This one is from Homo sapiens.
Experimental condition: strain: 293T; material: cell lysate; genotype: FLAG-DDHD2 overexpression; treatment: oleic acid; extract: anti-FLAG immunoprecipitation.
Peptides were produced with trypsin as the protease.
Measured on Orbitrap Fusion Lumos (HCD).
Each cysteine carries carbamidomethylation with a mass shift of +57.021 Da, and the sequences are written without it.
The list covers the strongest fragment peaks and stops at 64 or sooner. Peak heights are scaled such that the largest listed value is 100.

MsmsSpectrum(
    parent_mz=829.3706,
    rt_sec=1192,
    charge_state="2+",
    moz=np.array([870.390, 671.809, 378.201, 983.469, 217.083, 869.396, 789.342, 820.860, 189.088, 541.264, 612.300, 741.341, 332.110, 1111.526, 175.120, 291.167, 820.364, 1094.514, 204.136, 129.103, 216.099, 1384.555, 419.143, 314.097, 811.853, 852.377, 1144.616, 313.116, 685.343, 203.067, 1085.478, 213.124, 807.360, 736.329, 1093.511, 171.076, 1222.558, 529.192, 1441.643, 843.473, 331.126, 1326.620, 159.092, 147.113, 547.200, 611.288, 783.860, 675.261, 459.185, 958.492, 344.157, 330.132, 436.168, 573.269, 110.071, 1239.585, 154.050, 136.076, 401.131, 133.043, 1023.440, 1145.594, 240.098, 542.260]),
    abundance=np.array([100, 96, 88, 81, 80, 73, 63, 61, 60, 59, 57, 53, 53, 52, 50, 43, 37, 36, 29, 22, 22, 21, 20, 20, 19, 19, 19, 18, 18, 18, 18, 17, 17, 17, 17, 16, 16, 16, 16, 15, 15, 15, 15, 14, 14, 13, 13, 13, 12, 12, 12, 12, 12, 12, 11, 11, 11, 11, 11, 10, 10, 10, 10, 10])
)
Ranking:
1) SEDSQQLEEAYSSGK, 99%
Modifications: none
Chemical formula: C67H104N18O31
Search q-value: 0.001
From protein: Triacylglycerol hydrolase DDHD2 (DDHD2, O94830)
Location: 61-75
Species: Homo sapiens
Observed mass: 1656.727 Da
Cleavage: one end was not made by the enzyme
Stretches of unproven order: S1-E2
Fragment matches: 870.390 = y8; 378.201 = y4; 983.469 = y9; 217.083 = b2; 820.860 = precursor-17(2+); 189.088 = a2; 541.264 = y5; 612.300 = y6; 741.341 = y7; 332.110 = b3; 1111.526 = y10; 291.167 = y3; 820.364 = precursor-18(2+); 1094.514 = y10-17; 204.136 = y2; 129.103 = y1-18; 216.099 = internal SQ; 419.143 = b4; 314.097 = b3-18; 852.377 = y8-18; 313.116 = internal DSQ-18; 203.067 = internal DS; 1093.511 = y10-18; 1222.558 = y11-17; 529.192 = b5-18; 1441.643 = y13; 331.126 = internal DSQ; 1326.620 = y12; 147.113 = y1; 547.200 = b5; 611.288 = y11-18(2+); 675.261 = b6; 459.185 = internal DSQQ; 344.157 = internal SQQ; 330.132 = internal EEA; 1239.585 = y11; 136.076 = Imm-Y; 401.131 = b4-18